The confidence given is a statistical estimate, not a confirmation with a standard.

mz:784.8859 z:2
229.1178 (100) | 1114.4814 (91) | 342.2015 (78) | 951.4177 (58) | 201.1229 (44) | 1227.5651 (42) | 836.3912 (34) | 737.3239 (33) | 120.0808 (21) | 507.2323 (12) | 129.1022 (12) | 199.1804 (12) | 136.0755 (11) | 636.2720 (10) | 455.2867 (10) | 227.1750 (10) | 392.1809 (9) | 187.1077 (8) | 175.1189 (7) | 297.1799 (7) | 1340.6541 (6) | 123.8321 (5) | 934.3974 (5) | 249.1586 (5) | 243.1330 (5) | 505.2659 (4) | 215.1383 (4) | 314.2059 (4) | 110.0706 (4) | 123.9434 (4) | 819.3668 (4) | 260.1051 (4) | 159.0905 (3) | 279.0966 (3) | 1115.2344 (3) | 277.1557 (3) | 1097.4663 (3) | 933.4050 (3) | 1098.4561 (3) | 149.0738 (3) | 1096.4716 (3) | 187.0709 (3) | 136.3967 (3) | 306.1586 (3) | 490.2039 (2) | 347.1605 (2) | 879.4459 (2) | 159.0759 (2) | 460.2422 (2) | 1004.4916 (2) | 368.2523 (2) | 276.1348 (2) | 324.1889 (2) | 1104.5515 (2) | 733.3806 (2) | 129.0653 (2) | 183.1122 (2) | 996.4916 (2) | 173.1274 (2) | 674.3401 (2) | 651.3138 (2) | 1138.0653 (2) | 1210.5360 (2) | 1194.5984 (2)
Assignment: DLLLYDVTENSMR, firm, 99%
Modifications: none | Molecular formula: C67H109N17O24S | Monoisotopic mass: 1567.7552 Da | Explained intensity: 83% | Bond coverage: 10 of 12 | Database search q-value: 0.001 | Precursor neutral mass: 1567.757 Da | Peptide ends: one end was not made by the enzyme
Peak annotations:
* 136.0755 = immonium Y
* 175.1189 = y1
* 199.1804 = int LL-28
* 201.1229 = a2
* 227.1750 = int LL
* 229.1178 = b2
* 249.1586 = int LY-28
* 277.1557 = int LY
* 279.0966 = int YD
* 306.1586 = y2
* 314.2059 = a3
* 324.1889 = b3-18
* 342.2015 = b3
* 392.1809 = int LYD
* 455.2867 = b4
* 490.2039 = y4-17
* 505.2659 = int LLYD
* 507.2323 = y4
* 636.2720 = y5
* 733.3806 = b6
* 737.3239 = y6
* 819.3668 = y7-17
* 836.3912 = y7
* 933.4050 = y8-18
* 934.3974 = y8-17
* 951.4177 = y8
* 1096.4716 = y9-18
* 1097.4663 = y9-18+i
* 1114.4814 = y9
* 1210.5360 = y10-17
* 1227.5651 = y10
* 1340.6541 = y11

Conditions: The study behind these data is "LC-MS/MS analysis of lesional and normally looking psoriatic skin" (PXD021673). The analysed material came from Homo sapiens. Recorded for this sample: material: healthy skin; clinical group: healthy volunteer. Digestion enzyme: trypsin. Spectra were acquired by HCD fragmentation; the instrument was Q Exactive.